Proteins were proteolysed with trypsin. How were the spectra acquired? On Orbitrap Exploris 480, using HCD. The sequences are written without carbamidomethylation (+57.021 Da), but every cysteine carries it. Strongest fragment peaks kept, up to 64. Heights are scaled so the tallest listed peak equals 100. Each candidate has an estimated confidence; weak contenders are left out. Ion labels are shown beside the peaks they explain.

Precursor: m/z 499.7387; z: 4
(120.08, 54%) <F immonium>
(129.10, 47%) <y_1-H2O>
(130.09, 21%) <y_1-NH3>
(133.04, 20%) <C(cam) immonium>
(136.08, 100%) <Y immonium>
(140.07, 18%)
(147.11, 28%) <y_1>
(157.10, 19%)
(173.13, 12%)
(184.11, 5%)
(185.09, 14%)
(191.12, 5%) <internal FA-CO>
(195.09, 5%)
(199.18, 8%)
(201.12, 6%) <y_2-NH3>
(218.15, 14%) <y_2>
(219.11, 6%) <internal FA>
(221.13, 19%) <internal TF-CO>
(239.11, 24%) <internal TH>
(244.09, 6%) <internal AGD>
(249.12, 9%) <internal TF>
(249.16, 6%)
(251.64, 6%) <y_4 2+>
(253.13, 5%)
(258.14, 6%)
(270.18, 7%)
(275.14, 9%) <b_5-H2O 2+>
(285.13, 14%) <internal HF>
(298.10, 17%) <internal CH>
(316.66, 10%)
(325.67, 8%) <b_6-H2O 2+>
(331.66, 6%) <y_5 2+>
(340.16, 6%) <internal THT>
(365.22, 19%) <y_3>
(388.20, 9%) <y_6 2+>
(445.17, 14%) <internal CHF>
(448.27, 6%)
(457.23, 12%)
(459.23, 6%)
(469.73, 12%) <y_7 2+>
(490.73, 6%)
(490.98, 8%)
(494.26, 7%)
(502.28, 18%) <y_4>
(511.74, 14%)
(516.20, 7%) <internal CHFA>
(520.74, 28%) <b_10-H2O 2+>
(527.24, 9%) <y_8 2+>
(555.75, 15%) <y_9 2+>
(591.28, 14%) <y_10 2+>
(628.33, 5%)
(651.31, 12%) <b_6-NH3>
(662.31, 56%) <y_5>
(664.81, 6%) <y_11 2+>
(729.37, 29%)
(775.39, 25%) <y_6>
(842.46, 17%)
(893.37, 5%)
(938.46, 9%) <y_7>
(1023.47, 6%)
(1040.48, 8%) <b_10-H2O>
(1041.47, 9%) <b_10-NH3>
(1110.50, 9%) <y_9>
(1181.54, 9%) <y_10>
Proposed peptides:
* QTVTHTFAGDYLCHFAK	99%
Mods: only the fixed ones
Theoretical neutral mass: 1994.9309 Da
Intensity explained: 75%
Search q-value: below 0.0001